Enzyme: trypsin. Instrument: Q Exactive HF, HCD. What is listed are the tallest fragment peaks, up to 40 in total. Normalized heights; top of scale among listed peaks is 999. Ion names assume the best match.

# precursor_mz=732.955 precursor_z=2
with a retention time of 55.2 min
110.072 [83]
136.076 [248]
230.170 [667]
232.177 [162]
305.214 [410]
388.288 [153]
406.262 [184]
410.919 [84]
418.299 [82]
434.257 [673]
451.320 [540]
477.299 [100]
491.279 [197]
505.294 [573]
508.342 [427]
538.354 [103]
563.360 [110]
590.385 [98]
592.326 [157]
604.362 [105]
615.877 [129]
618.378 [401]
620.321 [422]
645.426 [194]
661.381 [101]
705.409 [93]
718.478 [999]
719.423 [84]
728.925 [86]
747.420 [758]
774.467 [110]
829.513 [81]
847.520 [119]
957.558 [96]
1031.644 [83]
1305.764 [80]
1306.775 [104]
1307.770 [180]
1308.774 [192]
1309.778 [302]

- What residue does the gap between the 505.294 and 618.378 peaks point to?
  Measured gap 113.084 versus residue mass 113.084: a match to leucine or isoleucine (L/I).

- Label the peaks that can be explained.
  451.320,y1 +K(+304.21)
508.342,y2 +G
718.478,y4 +PL
847.520,y5 +E
1031.644,y7 +AL
434.257,b1 +(+304.21)-E
505.294,b2 +A
618.378,b3 +L
747.420,b4 +E
957.558,b6 +PL
829.513,y5-H2O
406.262,a1
477.299,a2
590.385,a3
719.423,a4
305.214,cleaved tag

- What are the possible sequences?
  (+304.21)-EALEPLGK(+304.21)
Estimated confidence: 90%

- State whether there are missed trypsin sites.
  No.

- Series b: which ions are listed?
  b1, b2, b3, b4 and b6.